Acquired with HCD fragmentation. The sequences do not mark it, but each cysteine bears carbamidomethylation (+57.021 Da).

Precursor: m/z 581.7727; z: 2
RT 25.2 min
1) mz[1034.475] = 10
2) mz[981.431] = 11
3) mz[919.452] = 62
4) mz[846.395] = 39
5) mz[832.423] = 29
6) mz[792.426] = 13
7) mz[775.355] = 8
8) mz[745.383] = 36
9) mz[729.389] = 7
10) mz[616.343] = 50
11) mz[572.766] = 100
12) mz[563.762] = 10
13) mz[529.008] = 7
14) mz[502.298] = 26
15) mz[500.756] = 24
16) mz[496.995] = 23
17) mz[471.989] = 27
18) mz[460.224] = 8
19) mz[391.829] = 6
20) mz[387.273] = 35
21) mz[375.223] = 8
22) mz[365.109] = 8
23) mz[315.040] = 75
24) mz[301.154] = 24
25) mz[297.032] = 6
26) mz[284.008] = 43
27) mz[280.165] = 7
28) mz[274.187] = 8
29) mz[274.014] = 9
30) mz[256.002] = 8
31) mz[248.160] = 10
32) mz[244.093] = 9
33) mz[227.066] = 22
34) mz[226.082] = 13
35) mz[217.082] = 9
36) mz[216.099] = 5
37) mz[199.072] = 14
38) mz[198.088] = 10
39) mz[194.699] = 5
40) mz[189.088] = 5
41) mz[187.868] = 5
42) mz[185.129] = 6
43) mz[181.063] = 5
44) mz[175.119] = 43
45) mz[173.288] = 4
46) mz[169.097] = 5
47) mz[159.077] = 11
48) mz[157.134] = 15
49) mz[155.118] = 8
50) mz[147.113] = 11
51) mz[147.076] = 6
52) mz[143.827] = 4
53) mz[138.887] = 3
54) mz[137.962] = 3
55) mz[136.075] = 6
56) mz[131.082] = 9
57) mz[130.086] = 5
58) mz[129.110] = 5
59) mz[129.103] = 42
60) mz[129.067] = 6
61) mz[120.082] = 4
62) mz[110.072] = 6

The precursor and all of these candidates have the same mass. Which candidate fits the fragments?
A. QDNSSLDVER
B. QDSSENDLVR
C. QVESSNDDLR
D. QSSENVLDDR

Candidate B. Looking at matched b and y ions, we get 5 for A, 11 for B, 2 for C and 3 for D.

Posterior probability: 99%
Assignments:
572.766 parent-H2O^2
919.452 y8
616.343 y5
175.119 y1
745.383 y6
387.273 y3
832.423 y7
502.298 y4
227.066 b2-NH3
199.072 int SE-H2O
226.082 b2-H2O
1034.475 y9
244.093 b2
217.082 int SE
274.187 y2
460.224 y8^2
216.099 a2
189.088 int SE-CO